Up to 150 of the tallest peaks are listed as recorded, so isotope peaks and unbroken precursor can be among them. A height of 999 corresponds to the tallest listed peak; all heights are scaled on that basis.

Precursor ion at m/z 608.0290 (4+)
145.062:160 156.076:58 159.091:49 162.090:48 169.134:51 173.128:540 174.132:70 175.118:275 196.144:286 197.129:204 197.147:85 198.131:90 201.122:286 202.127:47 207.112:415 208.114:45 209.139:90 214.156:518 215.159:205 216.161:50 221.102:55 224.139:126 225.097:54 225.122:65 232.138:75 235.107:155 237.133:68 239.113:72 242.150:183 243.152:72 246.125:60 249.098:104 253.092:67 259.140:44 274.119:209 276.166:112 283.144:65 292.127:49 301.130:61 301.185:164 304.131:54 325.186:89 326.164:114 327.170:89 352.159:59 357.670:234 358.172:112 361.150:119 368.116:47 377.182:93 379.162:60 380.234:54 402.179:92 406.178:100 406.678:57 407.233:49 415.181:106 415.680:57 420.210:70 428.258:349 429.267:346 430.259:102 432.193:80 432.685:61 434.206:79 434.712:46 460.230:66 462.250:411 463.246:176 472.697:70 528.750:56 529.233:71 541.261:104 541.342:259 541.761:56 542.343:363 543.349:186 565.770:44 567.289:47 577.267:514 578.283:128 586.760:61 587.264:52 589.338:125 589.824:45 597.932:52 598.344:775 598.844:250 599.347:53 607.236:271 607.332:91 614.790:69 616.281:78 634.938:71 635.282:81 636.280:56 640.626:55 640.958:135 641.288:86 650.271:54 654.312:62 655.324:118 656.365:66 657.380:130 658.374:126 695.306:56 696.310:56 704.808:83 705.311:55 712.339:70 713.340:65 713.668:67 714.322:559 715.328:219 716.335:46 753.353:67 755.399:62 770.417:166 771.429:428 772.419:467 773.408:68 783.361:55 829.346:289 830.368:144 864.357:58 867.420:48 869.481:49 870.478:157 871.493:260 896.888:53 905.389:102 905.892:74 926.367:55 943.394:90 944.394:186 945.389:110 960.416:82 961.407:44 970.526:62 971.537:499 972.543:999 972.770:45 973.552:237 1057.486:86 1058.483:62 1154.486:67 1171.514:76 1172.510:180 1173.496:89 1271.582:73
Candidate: GSFSIQHTYHVDIN[Deamidated]DHDWTR
Confidence: confident
Competing matches: none in contention
Mods: deamidation on N14
Elemental formula: C107H149N31O35
Matched intensity: 27%
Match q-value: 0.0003
Protein match: Semenogelin-2 (SEMG2, Q02383)
Residues: 61-80
Organism: Homo sapiens
Precursor neutral mass: 2428.087 Da
Stretches of unproven order: G1-S2, I5-Q6, H7-Y9
Assignments: 145.062 = b2, 159.091 = W immonium, 175.118 = y1, 259.140 = y2-NH3, 274.119 = b3-H2O, 276.166 = y2, 292.127 = b3, 352.159 = internal-HVD, 357.670 = y5(2+), 358.172 = y5(2+) M+1, 361.150 = b4-H2O, 379.162 = b4, 402.179 = internal-HTY, 406.178 = y6-H2O(2+), 406.678 = y6-H2O(2+) M+1, 415.181 = y6(2+), 415.680 = y6(2+) M+1, 462.250 = y3, 472.697 = y7(2+), 529.233 = y8(2+), 577.267 = y4, 586.760 = y9(2+), 587.264 = y9(2+) M+1, 696.310 = y5-H2O, 704.808 = y11(2+), 705.311 = y11(2+) M+1, 714.322 = y5, 715.328 = y5 M+1, 716.335 = y5 M+2, 829.346 = y6, 896.888 = y14-NH3(2+), 905.389 = y14(2+), 905.892 = y14(2+) M+1, 926.367 = y7-H2O, 944.394 = y7, 945.389 = y7 M+1, 960.416 = y15-H2O(2+), 1057.486 = y8, 1058.483 = y8 M+1, 1154.486 = y9-H2O, 1172.510 = y9, 1271.582 = y10

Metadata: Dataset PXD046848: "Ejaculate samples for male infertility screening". Source organism: Homo sapiens. The proteins had been digested by trypsin. What were the spectra measured on? Q Exactive HF.